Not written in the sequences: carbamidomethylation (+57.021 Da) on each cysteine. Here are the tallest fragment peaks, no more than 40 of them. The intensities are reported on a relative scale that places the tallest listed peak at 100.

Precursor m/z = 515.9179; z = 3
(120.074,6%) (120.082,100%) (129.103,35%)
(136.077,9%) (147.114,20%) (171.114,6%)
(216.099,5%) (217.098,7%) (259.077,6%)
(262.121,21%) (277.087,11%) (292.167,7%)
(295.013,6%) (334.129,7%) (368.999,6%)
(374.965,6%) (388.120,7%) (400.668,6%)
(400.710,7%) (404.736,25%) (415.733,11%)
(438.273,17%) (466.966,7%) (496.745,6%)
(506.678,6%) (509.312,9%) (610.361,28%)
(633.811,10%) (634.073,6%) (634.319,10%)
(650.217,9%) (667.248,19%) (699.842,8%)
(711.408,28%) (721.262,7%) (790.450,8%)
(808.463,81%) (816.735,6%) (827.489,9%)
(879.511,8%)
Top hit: FNEM[Oxidation]EAPTTAYKK, firm, 99%
PTMs: oxidation on M4
Calculated monoisotopic mass: 1544.7181 Da
Precursor error: +8.9 ppm
Cleavages seen: 9 of 12
Precursor neutral mass: 1544.732 Da
Fragment annotation: F immonium = 120.08, y1-H2O = 129.10, Y immonium = 136.08, y1 = 147.11, int EM[Oxidation]-H2O = 259.08, b2 = 262.12, int EM[Oxidation] = 277.09, int YK = 292.17, y7(2+) = 404.74, y3 = 438.27, y4 = 509.31, y5 = 610.36, y11-H2O(2+) = 633.81, b5-NH3 = 650.22, b5 = 667.25, y12(2+) = 699.84, y6 = 711.41, b6-NH3 = 721.26, y7-H2O = 790.45, y7 = 808.46, y8 = 879.51

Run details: Sample source (organism): Homo sapiens. Note that fragmentation was by HCD.